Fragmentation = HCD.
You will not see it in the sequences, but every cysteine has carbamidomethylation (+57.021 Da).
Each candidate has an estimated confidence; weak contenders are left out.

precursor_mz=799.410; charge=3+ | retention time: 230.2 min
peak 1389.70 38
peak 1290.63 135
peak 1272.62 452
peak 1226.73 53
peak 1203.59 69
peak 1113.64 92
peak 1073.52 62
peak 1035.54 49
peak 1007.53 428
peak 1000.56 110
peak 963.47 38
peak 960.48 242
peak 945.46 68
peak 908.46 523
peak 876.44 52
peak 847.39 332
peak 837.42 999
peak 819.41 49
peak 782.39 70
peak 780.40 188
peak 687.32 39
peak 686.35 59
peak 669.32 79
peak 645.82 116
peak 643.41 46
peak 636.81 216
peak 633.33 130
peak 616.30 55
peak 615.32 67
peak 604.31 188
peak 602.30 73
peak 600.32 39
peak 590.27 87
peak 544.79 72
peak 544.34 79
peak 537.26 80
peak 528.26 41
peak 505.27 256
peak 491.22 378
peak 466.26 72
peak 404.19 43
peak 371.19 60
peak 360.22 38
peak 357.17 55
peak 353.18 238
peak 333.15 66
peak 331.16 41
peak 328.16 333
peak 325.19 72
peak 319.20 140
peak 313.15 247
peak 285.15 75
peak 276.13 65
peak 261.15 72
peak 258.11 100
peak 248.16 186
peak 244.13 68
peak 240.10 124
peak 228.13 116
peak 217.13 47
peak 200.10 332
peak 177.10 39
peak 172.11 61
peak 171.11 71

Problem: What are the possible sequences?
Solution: [Carbamyl]-GVQYLNEIKDSVVAGFQWATK
ID confidence: almost certain

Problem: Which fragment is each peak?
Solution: 837.42 y7+ | 908.46 y8+ | 1272.62 b11-H2O+ | 1007.53 y9+ | 491.22 b4+ | 328.16 b3+ | 200.10 b2+ | 847.39 b7+ | 505.27 y4+ | 313.15 internal KDS-H2O | 960.48 b8+ | 636.81 b11-H2O++ | 780.40 y6+ | 604.31 b5+ | 248.16 y2+ | 319.20 y3+ | 1290.63 b11+ | 633.33 y5+ | 645.82 b11++ | 228.13 internal VQ | 602.30 b10++ | 544.79 b9++ | 171.11 internal VA | 1203.59 b10+ | 244.13 internal KD | 333.15 internal GFQ | 276.13 internal FQ | 172.11 a2+ | 686.35 b12-H2O++ | 357.17 internal LNE | 616.30 y5-NH3+ | 819.41 y7-H2O+ | 404.19 internal AGFQ | 331.16 internal KDS | 1389.70 b12+